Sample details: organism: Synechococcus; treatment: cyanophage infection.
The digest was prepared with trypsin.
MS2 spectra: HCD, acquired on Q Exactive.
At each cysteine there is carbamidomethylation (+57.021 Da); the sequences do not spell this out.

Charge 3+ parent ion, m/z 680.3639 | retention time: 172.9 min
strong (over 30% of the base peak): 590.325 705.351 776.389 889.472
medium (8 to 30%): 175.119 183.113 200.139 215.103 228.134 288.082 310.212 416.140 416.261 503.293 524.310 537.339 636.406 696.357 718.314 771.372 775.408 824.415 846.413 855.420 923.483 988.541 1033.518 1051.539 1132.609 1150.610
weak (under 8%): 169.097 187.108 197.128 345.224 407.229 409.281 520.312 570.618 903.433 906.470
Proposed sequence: QVPVLVDGDQVIADSSAVAR (99%)
Modifications: none
Precursor mass error: +0.2 ppm
Matched intensity: 80%
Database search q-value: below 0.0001
Observed mass: 2038.070 Da
Order taken from the database: Q1-V2, P3-L5, D7-D9, V18-A19
Peak assignments: 175.119: y1 | 187.108: int. VD-CO | 197.128: int. VP | 200.139: a2 | 215.103: int. VD | 228.134: b2 | 288.082: int. DGD | 310.212: int. PVL | 345.224: y3 | 407.229: b4-NH3 | 409.281: int. VPVL | 416.140: int. DGDQ | 416.261: y4 | 503.293: y5 | 520.312: b5-NH3 | 524.310: int. PVLVD | 537.339: b5 | 590.325: y6 | 636.406: b6 | 705.351: y7 | 776.389: y8 | 889.472: y9 | 906.470: y18^2+ | 923.483: b9 | 988.541: y10 | 1051.539: b10 | 1132.609: b11-H2O | 1150.610: b11